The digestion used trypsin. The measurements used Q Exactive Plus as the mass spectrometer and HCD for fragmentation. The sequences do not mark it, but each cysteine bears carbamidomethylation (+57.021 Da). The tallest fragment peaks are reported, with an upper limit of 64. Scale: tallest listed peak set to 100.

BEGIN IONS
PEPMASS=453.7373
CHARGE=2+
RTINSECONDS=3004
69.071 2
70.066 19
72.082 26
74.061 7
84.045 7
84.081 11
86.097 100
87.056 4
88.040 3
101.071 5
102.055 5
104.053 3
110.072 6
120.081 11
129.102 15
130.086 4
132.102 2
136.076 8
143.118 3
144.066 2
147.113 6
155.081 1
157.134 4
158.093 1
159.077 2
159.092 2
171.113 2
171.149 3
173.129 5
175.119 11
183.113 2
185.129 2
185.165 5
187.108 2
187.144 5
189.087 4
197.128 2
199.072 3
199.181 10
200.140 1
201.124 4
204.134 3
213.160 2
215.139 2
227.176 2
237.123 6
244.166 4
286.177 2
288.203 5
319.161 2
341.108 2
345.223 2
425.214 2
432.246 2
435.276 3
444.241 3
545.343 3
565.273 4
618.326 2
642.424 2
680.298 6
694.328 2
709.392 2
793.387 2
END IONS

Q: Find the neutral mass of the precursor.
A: The calculation (m/z − 1.00728) × 2 returns 905.460 Da.

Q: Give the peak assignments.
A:
immonium Q-NH3	84.045
immonium L/I	86.097
immonium D	88.040
immonium Q	101.071
immonium F	120.081
y1-NH3	158.093
y1	175.119
a2	199.181
b2	227.176
y4	565.273
y5	680.298
y6	793.387

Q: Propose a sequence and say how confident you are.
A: ILDFQDR
How sure: 95%
Next best: none